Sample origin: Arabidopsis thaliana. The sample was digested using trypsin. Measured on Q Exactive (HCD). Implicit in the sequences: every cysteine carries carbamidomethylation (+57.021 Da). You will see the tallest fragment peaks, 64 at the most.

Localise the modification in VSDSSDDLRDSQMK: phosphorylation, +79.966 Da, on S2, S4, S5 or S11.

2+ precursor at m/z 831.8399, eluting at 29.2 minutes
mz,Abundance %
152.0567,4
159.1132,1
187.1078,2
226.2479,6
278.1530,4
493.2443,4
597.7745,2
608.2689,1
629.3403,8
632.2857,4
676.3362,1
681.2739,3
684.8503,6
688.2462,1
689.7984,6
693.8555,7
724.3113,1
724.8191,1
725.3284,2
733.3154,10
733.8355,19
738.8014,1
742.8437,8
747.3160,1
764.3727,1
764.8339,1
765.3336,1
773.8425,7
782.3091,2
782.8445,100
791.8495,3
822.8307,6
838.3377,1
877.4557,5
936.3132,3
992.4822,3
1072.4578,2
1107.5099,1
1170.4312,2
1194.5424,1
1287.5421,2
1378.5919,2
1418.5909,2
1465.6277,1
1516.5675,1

The modification is placed on S4, which gives VSDS[Phospho]SDDLRDSQMK. A fit to y10++ at 597.7745 and y10+ at 1194.5424 is obtained with S4 and not with S5. S4 fits b2+ at 187.1078 and y11++ at 681.2739; the alternative, S2, fails to. Putting the modification on S4 matches y4+ at 493.2443, y7+ at 877.4557 and y8+ at 992.4822; putting it on S11 does not.

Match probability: 99%
Ion assignments:
- y2+ +MK, 278.1530
- y4+ +SQ, 493.2443
- y5+ +D, 608.2689
- y6+ +R, 764.3727
- y7+ +L, 877.4557
- y8+ +D, 992.4822
- y9+ +D, 1107.5099
- y10+ +S, 1194.5424
- y10++, 597.7745
- y11++ +S[Phospho], 681.2739
- y13++ +SD, 782.3091
- b2+ +VS, 187.1078
- b10+, 1170.4312
- b13+ +SQM, 1516.5675
- y11-H3PO4++, 632.2857
- y12-H3PO4+, 1378.5919
- y12-H3PO4++, 689.7984
- y13-H3PO4+, 1465.6277
- y13-H3PO4++, 733.3154
- b7-H3PO4+, 688.2462
- b10-H3PO4+, 1072.4578
- b12-H3PO4+, 1287.5421
- b13-H3PO4+, 1418.5909
- a2+, 159.1132
- prec-H3PO4++, 782.8445
- prec-H2O++, 822.8307